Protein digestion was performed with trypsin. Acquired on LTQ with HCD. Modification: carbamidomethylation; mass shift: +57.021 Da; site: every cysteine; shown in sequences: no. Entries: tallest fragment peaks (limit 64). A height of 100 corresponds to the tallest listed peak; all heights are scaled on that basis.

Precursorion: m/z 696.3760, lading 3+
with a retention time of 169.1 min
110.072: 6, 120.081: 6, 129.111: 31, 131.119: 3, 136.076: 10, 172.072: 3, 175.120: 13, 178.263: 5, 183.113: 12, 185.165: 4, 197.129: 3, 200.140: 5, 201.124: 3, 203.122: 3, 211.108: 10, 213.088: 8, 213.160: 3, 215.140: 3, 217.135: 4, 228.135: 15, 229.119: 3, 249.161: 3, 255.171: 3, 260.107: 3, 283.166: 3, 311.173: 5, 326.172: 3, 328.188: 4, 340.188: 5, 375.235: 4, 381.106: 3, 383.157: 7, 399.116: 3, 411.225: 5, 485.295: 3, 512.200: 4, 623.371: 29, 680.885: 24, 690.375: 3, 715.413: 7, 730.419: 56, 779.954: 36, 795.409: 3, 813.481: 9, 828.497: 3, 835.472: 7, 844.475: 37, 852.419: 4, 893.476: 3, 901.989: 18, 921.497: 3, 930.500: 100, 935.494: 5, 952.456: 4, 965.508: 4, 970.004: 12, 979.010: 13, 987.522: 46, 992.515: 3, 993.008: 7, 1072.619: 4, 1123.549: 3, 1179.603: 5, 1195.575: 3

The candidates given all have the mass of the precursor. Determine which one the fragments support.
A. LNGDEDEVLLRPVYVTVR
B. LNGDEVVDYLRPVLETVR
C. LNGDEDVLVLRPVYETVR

B

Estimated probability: 99%
Fragment annotation: imm Y (136.076) | int NG (172.072) | y1 (175.120) | int TV-18 (183.113) | int VL-28 (185.165) | int PV (197.129) | a2 (200.140) | int TV (201.124) | b2-17 (211.108) | int VL (213.160) | b2 (228.135) | int EV (229.119) | int EVV (328.188) | y3 (375.235) | b4-17 (383.157) | y8(2+) (485.295) | b5-17 (512.200) | y10(2+) (623.371) | y11(2+) (680.885) | precursor-18(3+) (690.375) | y12(2+) (730.419) | y13(2+) (779.954) | y7 (813.481) | y14-18(2+) (835.472) | y14(2+) (844.475) | y15-17(2+) (893.476) | y15(2+) (901.989) | y16-18(2+) (921.497) | y16(2+) (930.500) | y17-17(2+) (979.010) | y17(2+) (987.522)